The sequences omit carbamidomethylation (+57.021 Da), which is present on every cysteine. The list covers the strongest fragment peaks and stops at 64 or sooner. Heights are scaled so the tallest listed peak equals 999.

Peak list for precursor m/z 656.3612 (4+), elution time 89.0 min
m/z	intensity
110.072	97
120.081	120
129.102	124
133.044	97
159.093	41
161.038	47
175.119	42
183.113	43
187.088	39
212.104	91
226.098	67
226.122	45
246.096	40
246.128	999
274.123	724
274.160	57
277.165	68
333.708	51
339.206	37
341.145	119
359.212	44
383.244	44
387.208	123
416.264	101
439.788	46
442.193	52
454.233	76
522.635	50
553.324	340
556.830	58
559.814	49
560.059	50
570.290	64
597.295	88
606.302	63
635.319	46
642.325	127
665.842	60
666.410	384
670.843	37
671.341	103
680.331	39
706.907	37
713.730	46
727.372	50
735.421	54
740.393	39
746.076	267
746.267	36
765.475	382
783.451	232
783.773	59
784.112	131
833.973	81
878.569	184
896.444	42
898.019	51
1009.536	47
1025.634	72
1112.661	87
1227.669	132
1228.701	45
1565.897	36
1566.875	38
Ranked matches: {"CIIPNETKTPGAIDSFLVLHQLR": 0.99}
Mods: only the fixed ones; Formula: C117H192N32O34S; Cleavages seen: 16 of 22; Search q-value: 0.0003; Source protein: LOW QUALITY PROTEIN: myosin-7B (MYH7B, A0ABM5G4M9); Position in protein: 736-758; Observed mass: 2621.416 Da; Order taken from the database: C1-I2, N5-T7, P10-G11, A12-I13, Q21-L22
Marked peaks: a2 at 246.128, b2 at 274.123, y5 at 666.410, y6 at 765.475, y4 at 553.324, y20(3+) at 746.076, y14(2+) at 783.451, y7 at 878.569, y10 at 1227.669, y21(3+) 13C at 784.112, b3 at 387.208, imm. F at 120.081, int(PNE) at 341.145, int(PNETKT) at 671.341, y3 at 416.264, imm. H at 110.072, a1 at 133.044, int(PN) at 212.104, b11-H2O(2+) at 597.295, y9 at 1112.661, y15(2+) at 833.973, int(IPNE) at 454.233, y8 at 1025.634, y4(2+) at 277.165, int(PNETK) at 570.290, b11(2+) at 606.302, y21(3+) at 783.773, y9(2+) at 556.830, int(PNET) at 442.193, y5(2+) at 333.708, y16(2+) at 898.019, y14(3+) at 522.635, y20(4+) at 559.814, y19(3+) at 713.730, y7(2+) at 439.788, int(PGA) at 226.122, y6(2+) at 383.244, a3 at 359.212, y1 at 175.119, int(PGAI) at 339.206, y14 at 1565.897

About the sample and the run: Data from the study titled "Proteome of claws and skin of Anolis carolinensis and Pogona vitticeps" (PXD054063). The study's record names Anolis carolinensis and Pogona vitticeps. Conditions of this sample: material: back skin. Peptides were produced with trypsin as the protease. These are HCD spectra acquired on Orbitrap Exploris 480.